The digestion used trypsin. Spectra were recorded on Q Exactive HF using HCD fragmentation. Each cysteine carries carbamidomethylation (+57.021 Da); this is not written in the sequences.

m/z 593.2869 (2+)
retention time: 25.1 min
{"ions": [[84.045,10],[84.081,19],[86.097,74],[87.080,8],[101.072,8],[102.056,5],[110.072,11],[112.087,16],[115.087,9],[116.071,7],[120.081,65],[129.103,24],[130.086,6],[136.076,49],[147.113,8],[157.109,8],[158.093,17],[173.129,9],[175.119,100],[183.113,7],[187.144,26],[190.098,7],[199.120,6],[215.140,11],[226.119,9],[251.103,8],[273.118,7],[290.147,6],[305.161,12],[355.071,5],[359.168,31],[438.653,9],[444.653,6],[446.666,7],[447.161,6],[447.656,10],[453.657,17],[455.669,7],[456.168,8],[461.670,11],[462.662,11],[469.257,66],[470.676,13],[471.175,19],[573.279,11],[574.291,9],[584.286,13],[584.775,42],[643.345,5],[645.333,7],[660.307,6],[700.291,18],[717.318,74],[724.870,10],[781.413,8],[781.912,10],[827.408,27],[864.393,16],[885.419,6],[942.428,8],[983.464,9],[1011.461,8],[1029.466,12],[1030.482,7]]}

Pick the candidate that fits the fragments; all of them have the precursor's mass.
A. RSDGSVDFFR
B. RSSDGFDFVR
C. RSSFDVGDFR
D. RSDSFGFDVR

Final answer: A, RSDGSVDFFR. A count of matched b and y ions gives 10 for A, 4 for B, 5 for C and 6 for D.

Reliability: high
Interpreted peaks: 175.119 y1; 469.257 y3; 584.286 y4; 827.408 y7; 942.428 y8; 1029.466 y9; 359.168 b3; 717.318 b7; 864.393 b8; 1011.461 b9; 157.109 y1-18; 158.093 y1-17; 305.161 y2-17; 700.291 b7-17; 983.464 a9; 584.775 precursor-17(2+); 112.087 immonium R-17; 120.081 immonium F